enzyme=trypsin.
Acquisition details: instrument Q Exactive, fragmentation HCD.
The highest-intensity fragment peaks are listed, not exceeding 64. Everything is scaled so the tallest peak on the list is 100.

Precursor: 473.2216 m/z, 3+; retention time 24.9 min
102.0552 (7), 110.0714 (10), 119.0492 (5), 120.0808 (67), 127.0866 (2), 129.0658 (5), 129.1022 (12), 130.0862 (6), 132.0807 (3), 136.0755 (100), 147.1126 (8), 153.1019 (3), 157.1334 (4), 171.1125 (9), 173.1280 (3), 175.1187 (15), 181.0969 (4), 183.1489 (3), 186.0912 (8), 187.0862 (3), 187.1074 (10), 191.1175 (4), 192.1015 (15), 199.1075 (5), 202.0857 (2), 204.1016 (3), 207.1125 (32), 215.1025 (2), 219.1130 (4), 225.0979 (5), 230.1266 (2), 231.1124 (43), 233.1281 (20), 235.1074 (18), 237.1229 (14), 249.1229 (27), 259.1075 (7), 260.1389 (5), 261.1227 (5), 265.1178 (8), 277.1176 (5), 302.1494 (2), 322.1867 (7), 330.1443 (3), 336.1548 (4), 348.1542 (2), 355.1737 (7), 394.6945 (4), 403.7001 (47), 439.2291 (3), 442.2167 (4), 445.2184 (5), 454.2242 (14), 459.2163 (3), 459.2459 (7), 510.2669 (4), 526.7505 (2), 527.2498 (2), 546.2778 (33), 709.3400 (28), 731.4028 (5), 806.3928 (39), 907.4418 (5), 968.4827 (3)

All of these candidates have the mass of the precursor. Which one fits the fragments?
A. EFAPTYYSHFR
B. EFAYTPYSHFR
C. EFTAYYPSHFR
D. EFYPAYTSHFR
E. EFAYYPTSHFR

Best fit: B

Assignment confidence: 0.99
Marked peaks: {"102.0552": "a1", "110.0714": "immonium H", "120.0808": "immonium F", "136.0755": "immonium Y", "171.1125": "int(TP-CO)", "175.1187": "y1", "181.0969": "int(TP-H2O)", "191.1175": "int(FA-CO)", "199.1075": "int(TP)", "207.1125": "int(AY-CO)", "219.1130": "int(FA)", "225.0979": "int(SH)", "230.1266": "y3 2+", "233.1281": "int(PY-CO)", "235.1074": "int(AY)", "237.1229": "int(YT-CO)", "249.1229": "a2", "259.1075": "b2-H2O", "261.1227": "int(PY)", "265.1178": "int(YT)", "277.1176": "b2", "322.1867": "y2", "330.1443": "b3-H2O", "336.1548": "int(AYT)", "348.1542": "b3", "355.1737": "y5 2+", "394.6945": "y6-H2O 2+", "403.7001": "y6 2+", "442.2167": "y3-NH3", "445.2184": "y7-H2O 2+", "454.2242": "y7 2+", "459.2459": "y3", "526.7505": "y8-H2O 2+", "527.2498": "y8-H2O 2+ isotope", "546.2778": "y4", "709.3400": "y5", "806.3928": "y6", "907.4418": "y7"}